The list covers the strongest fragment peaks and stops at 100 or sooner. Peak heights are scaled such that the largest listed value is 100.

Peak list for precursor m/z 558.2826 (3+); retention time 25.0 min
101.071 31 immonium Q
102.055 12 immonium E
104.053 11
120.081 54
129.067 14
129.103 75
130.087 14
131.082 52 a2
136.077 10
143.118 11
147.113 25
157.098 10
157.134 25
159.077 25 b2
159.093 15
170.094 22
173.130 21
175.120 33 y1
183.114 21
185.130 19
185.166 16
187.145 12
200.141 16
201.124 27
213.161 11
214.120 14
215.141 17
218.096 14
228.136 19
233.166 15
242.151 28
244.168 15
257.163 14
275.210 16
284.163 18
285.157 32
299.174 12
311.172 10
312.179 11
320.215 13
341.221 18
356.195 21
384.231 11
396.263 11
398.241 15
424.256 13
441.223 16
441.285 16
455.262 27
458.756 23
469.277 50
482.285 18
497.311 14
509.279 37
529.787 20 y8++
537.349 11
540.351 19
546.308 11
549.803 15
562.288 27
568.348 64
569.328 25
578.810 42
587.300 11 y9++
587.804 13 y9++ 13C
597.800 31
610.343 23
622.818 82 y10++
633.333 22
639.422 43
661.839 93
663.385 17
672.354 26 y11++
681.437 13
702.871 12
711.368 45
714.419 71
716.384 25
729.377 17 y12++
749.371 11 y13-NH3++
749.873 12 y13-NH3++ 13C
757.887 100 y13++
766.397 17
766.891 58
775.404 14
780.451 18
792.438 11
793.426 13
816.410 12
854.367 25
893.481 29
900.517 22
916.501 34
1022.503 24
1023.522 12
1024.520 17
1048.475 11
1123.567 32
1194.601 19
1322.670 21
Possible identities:
- SAGNVADEIEDLQRR (0.99)
PTMs: none | Monoisotopic mass: 1671.8176 Da | Bonds covered: 7 of 14 | Taxon: Acididesulfobacillus acetoxydans | Observed mass: 1671.826 Da
Probably co-isolated: LAGGVAVIQVGAATETEMKEKK (4+, m/z 558.31): y1 147.113, b2 185.130, b3 242.151, y2 275.210, b4 299.174, b5 398.241, b6 469.277, b7 568.348, b8 681.437, y6 792.438, y7 893.481, y9 1123.567, y12 1322.670

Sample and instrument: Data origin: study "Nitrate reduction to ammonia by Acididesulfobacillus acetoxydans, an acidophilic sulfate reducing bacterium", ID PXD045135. The analysed material came from Acididesulfobacillus acetoxydans. Enzymatic digestion was performed using trypsin. Fragment spectra were generated by HCD and measured on Orbitrap Exploris 480.